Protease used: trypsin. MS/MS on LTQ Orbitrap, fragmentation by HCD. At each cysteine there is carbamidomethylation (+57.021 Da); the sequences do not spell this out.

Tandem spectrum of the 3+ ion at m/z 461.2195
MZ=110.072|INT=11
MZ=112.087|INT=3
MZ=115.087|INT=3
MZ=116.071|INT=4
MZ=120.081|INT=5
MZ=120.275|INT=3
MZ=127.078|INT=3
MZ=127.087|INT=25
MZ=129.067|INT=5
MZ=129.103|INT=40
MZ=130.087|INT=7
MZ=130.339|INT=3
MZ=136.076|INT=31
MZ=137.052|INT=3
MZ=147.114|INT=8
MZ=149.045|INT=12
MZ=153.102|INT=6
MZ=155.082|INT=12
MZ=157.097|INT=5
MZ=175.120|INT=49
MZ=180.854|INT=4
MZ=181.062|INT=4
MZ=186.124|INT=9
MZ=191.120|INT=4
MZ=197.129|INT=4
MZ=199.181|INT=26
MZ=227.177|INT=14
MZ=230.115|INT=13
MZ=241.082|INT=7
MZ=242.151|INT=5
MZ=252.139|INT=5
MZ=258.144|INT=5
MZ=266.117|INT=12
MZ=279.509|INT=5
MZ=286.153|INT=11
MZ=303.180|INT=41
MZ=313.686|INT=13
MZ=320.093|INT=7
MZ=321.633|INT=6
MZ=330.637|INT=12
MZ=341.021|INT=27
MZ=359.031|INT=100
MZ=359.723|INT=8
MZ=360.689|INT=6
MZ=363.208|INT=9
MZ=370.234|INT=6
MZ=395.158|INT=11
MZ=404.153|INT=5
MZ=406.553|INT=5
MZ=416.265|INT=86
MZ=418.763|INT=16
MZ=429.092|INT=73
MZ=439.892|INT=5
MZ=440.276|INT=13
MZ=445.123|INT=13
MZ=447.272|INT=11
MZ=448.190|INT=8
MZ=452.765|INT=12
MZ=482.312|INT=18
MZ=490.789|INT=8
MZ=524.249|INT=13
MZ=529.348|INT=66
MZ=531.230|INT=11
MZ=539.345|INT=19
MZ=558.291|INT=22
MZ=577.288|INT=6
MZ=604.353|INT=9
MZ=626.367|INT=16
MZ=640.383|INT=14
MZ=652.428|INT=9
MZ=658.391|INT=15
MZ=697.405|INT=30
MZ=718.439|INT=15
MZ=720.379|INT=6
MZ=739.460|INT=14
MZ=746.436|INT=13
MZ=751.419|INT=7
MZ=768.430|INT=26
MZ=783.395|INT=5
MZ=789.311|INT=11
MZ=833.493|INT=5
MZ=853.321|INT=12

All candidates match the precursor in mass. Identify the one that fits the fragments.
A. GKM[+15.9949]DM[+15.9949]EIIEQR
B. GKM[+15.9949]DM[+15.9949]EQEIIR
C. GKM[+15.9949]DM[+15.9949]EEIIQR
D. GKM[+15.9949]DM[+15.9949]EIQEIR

Answer: C
Matches among the b and y ions: 5 for A, 4 for B, 8 for C and 4 for D.

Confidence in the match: 99%
Fragment annotation:
m/z 175.120: y1+
m/z 303.180: y2+
m/z 416.265: y3+
m/z 529.348: y4+
m/z 658.391: y5+
m/z 186.124: b2+
m/z 448.190: b4+
m/z 853.321: b7+
m/z 286.153: y2-NH3+
m/z 640.383: y5-H2O+
m/z 531.230: b5-CH4SO+
m/z 789.311: b7-CH4SO+
m/z 439.892: precursor-CH4SO+++
m/z 112.087: imm. R-NH3